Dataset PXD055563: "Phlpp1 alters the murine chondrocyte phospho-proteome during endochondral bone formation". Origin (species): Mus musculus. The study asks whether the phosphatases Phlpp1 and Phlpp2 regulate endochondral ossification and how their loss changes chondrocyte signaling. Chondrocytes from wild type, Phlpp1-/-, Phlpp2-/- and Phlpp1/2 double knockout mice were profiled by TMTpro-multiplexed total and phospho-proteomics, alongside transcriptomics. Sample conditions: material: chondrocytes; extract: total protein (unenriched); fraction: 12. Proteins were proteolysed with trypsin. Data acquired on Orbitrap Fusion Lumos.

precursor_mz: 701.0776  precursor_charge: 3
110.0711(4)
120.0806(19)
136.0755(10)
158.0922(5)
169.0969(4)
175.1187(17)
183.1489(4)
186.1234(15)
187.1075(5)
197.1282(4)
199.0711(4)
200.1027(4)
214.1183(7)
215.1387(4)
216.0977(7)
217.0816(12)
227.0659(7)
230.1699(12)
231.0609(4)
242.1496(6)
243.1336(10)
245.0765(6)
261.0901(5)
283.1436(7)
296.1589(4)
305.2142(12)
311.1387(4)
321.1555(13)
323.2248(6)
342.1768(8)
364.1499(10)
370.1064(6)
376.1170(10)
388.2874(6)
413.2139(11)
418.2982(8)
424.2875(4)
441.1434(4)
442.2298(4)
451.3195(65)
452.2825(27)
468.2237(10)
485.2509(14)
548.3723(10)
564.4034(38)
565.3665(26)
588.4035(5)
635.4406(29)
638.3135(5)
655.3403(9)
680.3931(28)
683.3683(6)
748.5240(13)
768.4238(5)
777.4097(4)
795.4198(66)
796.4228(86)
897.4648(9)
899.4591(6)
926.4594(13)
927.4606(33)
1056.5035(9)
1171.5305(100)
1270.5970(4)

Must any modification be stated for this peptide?
Yes, modified as follows: a TMTpro tag on K16.

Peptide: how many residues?
Residue count: 16.

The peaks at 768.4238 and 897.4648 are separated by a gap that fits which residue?
Observed 129.0410, residue mass 129.0426, matched to glutamate (E).

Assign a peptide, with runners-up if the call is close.
1) NVQALEIELQSQLALK(tmtpro) - 0.99

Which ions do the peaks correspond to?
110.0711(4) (unassigned)
120.0806(19) (unassigned)
136.0755(10) (unassigned)
158.0922(5) (unassigned)
169.0969(4) (unassigned)
175.1187(17) (unassigned)
183.1489(4) (unassigned)
186.1234(15) (a2)
187.1075(5) (unassigned)
197.1282(4) (unassigned)
199.0711(4) (unassigned)
200.1027(4) (unassigned)
214.1183(7) (b2)
215.1387(4) (unassigned)
216.0977(7) (unassigned)
217.0816(12) (unassigned)
227.0659(7) (unassigned)
230.1699(12) (unassigned)
231.0609(4) (unassigned)
242.1496(6) (unassigned)
243.1336(10) (unassigned)
245.0765(6) (unassigned)
261.0901(5) (unassigned)
283.1436(7) (unassigned)
296.1589(4) (unassigned)
305.2142(12) (cleaved tag)
311.1387(4) (unassigned)
321.1555(13) (unassigned)
323.2248(6) (unassigned)
342.1768(8) (b3)
364.1499(10) (unassigned)
370.1064(6) (unassigned)
376.1170(10) (unassigned)
388.2874(6) (unassigned)
413.2139(11) (b4)
418.2982(8) (unassigned)
424.2875(4) (unassigned)
441.1434(4) (unassigned)
442.2298(4) (int QALE)
451.3195(65) (y1)
452.2825(27) (unassigned)
468.2237(10) (unassigned)
485.2509(14) (unassigned)
548.3723(10) (unassigned)
564.4034(38) (y2)
565.3665(26) (unassigned)
588.4035(5) (unassigned)
635.4406(29) (y3)
638.3135(5) (b6-NH3)
655.3403(9) (b6)
680.3931(28) (unassigned)
683.3683(6) (unassigned)
748.5240(13) (y4)
768.4238(5) (b7)
777.4097(4) (unassigned)
795.4198(66) (unassigned)
796.4228(86) (unassigned)
897.4648(9) (b8)
899.4591(6) (unassigned)
926.4594(13) (unassigned)
927.4606(33) (unassigned)
1056.5035(9) (unassigned)
1171.5305(100) (unassigned)
1270.5970(4) (unassigned)

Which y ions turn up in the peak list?
y1, y2, y3 and y4.

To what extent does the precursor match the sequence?
Since the calculated m/z is 701.0778, the error works out to -0.3 ppm.

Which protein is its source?
Keratin, type I cytoskeletal 10 (KRT10, P13645, Homo sapiens), residues 371 to 386.

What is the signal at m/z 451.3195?
m/z 451.3195 represents y1, namely the last residue (K), charge 1+.